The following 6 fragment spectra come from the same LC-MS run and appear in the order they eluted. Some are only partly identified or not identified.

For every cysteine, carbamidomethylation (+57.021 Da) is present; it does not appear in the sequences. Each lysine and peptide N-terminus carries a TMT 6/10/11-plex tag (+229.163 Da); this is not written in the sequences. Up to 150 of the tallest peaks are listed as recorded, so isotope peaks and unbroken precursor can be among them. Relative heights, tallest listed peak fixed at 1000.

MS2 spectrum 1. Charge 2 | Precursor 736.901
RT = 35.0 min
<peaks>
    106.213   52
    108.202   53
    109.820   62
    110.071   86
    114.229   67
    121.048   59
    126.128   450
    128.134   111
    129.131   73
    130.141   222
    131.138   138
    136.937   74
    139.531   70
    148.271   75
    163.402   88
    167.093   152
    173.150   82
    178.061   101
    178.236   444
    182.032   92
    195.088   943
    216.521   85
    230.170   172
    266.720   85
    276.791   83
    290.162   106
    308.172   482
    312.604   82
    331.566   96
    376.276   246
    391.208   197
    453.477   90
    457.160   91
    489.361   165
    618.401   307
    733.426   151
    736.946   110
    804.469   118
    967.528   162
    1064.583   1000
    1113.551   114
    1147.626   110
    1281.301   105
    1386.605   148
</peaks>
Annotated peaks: -
Best match: unknown

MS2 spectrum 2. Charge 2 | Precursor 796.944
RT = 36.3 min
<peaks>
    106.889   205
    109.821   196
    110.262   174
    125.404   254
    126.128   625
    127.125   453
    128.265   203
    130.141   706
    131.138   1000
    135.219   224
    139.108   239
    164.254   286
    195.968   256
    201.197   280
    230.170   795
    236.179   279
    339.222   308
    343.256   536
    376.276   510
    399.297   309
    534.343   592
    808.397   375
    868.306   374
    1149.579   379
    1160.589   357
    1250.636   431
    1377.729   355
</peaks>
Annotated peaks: -
Best match: unassigned

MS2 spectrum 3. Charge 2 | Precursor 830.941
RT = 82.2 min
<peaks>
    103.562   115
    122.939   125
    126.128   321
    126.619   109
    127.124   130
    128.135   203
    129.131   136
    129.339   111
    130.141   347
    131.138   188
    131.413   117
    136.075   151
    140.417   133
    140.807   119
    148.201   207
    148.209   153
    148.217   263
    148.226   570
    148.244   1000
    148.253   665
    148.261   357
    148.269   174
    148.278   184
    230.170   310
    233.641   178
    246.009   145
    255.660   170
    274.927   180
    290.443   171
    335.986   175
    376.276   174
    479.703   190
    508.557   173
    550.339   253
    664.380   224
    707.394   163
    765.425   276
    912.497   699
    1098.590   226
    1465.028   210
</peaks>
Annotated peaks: -
Best match: unassigned

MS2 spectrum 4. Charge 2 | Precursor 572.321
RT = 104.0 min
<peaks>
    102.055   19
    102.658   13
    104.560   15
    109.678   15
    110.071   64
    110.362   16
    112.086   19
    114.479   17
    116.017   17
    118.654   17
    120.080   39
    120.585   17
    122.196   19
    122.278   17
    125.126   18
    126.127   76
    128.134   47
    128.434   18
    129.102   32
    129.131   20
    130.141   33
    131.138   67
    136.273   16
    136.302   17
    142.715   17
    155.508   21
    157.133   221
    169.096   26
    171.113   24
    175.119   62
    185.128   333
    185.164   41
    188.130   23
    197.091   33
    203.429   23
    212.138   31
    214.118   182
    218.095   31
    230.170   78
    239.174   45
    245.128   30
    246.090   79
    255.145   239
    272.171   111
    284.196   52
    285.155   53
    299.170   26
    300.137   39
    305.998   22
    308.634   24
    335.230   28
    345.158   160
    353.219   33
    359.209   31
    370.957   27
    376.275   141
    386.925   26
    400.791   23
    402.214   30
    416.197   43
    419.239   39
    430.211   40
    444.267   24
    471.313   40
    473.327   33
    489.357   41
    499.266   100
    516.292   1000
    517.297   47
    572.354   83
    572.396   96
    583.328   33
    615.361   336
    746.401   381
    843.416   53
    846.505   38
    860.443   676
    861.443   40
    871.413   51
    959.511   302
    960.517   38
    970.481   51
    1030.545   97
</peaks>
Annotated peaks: -
Best match: no confident match

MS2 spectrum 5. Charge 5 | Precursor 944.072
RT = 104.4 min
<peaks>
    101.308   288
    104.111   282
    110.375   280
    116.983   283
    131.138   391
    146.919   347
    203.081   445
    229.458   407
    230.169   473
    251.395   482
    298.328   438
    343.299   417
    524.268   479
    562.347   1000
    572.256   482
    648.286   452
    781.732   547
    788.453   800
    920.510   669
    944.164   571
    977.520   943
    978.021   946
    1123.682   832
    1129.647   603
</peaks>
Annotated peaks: -
Best match: none found

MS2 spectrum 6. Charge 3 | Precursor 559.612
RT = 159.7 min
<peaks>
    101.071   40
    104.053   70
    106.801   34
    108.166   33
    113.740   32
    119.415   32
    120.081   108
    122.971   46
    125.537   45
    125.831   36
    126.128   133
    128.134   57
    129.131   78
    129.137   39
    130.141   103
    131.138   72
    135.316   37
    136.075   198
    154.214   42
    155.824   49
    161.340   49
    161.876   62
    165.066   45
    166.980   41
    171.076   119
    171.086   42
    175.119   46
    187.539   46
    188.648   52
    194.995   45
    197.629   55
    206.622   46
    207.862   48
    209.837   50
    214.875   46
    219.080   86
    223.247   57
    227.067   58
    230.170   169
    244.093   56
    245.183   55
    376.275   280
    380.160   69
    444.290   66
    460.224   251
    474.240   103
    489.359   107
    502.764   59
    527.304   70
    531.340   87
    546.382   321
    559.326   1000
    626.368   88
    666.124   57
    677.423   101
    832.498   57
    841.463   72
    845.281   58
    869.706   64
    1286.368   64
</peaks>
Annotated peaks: -
Best match: unidentified

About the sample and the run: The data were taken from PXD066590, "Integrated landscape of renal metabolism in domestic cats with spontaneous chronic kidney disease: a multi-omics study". The sample comes from Felis catus. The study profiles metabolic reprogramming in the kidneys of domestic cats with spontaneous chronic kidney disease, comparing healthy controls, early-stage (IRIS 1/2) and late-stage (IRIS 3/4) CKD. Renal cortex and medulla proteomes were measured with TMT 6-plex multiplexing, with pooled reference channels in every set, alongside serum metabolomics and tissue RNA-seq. The sample: material: kidney medulla. Proteolytic enzyme: trypsin. Analysis was carried out on Orbitrap Fusion Lumos.